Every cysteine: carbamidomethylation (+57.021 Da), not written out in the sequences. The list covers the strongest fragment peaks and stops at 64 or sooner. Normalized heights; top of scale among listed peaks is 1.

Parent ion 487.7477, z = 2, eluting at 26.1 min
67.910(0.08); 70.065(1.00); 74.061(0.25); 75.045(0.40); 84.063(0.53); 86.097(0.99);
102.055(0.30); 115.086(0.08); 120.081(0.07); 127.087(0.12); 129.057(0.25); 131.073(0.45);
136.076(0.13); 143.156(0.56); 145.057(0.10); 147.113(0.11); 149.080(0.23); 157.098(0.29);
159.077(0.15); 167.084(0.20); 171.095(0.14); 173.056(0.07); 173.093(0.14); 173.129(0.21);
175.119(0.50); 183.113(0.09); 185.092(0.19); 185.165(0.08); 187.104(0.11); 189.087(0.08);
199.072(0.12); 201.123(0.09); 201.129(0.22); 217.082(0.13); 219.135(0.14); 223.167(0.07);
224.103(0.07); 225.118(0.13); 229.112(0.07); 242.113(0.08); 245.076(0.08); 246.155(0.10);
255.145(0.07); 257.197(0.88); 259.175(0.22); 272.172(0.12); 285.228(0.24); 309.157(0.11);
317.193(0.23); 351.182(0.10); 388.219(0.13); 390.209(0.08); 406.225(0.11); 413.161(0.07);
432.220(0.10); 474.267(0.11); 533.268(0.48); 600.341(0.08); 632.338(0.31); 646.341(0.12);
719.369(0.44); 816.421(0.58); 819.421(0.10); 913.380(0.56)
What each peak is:
175.119,y_1 +R
246.155,y_2 +A
317.193,y_3 +A
432.220,y_4 +D
533.268,y_5 +T
632.338,y_6 +V
719.369,y_7 +S
816.421,y_8 +P
159.077,b_2 +TG
351.182,y_7-H2O(2+)
74.061,a_1
224.103,internal-GPS-H2O
242.113,internal-GPS
70.065,imm. P
ID: TGPSVTDAAR
Confidence in the match: near certain, 99%
Formula: C39H67N13O16
Monoisotopic mass: 973.4829 Da
Precursor mass error: -2.1 ppm
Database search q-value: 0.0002
Precursor neutral mass: 973.481 Da

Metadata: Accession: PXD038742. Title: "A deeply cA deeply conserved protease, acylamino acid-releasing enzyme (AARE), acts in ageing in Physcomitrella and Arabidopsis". Protonema extracts; anti-GFP (GFP-Trap) immunoprecipitation of Citrine-tagged AARE; SDS-PAGE band excision or on-bead trypsin digestion, C18 StageTips; nanoLC-MS/MS on Orbitrap Q Exactive Plus; Mascot and MaxQuant label-free quantification. The sample: organism: Physcomitrella patens. enzyme=trypsin.